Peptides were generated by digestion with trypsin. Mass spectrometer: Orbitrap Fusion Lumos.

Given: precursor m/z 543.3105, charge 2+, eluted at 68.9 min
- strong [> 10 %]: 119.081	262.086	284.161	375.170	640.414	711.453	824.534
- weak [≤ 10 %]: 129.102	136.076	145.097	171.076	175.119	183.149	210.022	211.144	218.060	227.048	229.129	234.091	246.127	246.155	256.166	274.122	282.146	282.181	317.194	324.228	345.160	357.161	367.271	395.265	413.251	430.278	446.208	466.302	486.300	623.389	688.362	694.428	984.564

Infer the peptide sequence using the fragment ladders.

Precursor neutral mass is 1084.606 Da (m/z 543.3105, charge state 2+).

y series from the C-terminal end, starting value H2O + H+ (19.018):
y1 175.119: +156.101 = R
y2 246.155: +71.036 = A
y3 317.194: +71.039 = A
y4 430.278: +113.084 = L/I
y6 640.414: +210.136 = possibly L/I + P (order not shown)
y7 711.453: +71.039 = A
y8 824.534: +113.081 = L/I
y9 984.564: +160.030 = C(+57.02)
End of the y ladder to MH+: 101.05 = T

In the b series, reading runs from the N-terminus and begins at a proton (1.007):
b2 262.086: +261.079 = possibly C(+57.02) + T, or M(+15.99) + N (order not shown)
b3 375.170: +113.084 = L/I
b4 446.208: +71.038 = A

The steps fix TC(+57.02)LA[210.136 Da]LAAR, where a mass stands for residues that they leave open. Mass does not tell L from I, so L stands for either.

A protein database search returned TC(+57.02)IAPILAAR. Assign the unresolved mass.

Gap 210.136 -> PI (210.137)
The peptide's calculated mass is 1084.606 Da.

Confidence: confident, 99%
Peak annotations: y1 (175.119) | int. PI-CO (183.149) | int. PI (211.144) | y2-NH3 (229.129) | a2 (234.091) | int. C(+57.02)I-CO (246.127) | y2 (246.155) | int. LAA (256.166) | b2 (262.086) | int. C(+57.02)I (274.122) | int. IAP (282.181) | y3 (317.194) | int. PIL (324.228) | int. C(+57.02)IA (345.160) | b3-H2O (357.161) | b3 (375.170) | int. IAPI (395.265) | y4-NH3 (413.251) | y4 (430.278) | b4 (446.208) | int. PILAA (466.302) | y6-NH3 (623.389) | y6 (640.414) | y7-NH3 (694.428) | y7 (711.453) | y8 (824.534) | y9 (984.564)